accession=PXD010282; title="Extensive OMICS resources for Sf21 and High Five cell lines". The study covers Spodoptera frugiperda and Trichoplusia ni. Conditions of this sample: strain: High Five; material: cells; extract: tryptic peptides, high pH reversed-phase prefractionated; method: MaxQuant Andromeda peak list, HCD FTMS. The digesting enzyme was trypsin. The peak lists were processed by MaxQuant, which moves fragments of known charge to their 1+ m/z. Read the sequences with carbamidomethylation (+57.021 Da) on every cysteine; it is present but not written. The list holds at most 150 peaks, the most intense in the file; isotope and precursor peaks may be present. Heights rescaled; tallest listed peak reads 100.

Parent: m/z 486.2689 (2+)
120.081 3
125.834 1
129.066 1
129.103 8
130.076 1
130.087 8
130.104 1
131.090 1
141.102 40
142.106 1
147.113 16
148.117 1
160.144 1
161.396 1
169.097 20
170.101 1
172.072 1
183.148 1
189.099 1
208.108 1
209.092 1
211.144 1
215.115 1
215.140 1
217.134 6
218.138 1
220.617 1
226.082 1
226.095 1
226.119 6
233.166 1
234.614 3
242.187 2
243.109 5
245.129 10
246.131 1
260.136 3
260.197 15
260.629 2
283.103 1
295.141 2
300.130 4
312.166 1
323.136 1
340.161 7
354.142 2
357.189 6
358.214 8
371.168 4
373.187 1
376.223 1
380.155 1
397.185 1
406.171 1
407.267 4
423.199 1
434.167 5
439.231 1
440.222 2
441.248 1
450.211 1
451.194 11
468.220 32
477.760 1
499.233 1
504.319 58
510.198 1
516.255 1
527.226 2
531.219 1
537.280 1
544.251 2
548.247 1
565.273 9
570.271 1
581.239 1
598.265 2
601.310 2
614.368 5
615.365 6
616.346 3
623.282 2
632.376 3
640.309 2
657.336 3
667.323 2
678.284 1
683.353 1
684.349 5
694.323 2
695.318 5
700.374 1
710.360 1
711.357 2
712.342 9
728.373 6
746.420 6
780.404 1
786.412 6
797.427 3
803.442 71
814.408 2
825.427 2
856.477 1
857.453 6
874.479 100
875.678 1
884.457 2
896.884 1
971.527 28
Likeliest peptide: PAGNQPFLK (prob. 0.99)
Formula: C45H70N12O12
Theoretical neutral mass: 970.5236 Da
Mass error: -0.4 ppm
Intensity explained: 86%
Bonds covered: 8 of 8
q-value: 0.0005
Precursor neutral mass: 970.523 Da
Peptide ends: one end was not made by the enzyme
Order not fixed by the main ion series: none
Fragment annotation:
120.081 → immonium F
129.066 → internal-AG
129.103 → y1-H2O+
130.087 → y1-NH3+
130.104 → y1-H2O+ M+1
131.090 → y1-NH3+ M+1
141.102 → a2+
142.106 → a2+ M+1
147.113 → y1+
148.117 → y1+ M+1
169.097 → b2+
170.101 → b2+ M+1
172.072 → internal-GN
208.108 → b3-H2O+
215.115 → internal-NQ-CO
217.134 → internal-PF-CO
218.138 → internal-PF-CO M+1
226.119 → b3+
242.187 → y2-H2O+
243.109 → internal-NQ
245.129 → internal-PF
246.131 → internal-PF M+1
260.197 → y2+
300.130 → internal-GNQ
312.166 → a4+
323.136 → b4-NH3+
340.161 → b4+
358.214 → internal-PFL
371.168 → internal-AGNQ
373.187 → internal-QPF
397.185 → internal-GNQP
407.267 → y3+
440.222 → a5+
450.211 → b5-H2O+
451.194 → b5-NH3+
468.220 → b5+
477.760 → parent-NH3++
504.319 → y4+
537.280 → a6+
548.247 → b6-NH3+
565.273 → b6+
632.376 → y5+
684.349 → a7+
695.318 → b7-NH3+
712.342 → b7+
746.420 → y6+
786.412 → y7-NH3+
797.427 → a8+
803.442 → y7+
825.427 → b8+
857.453 → y8-NH3+
874.479 → y8+
971.527 → parent+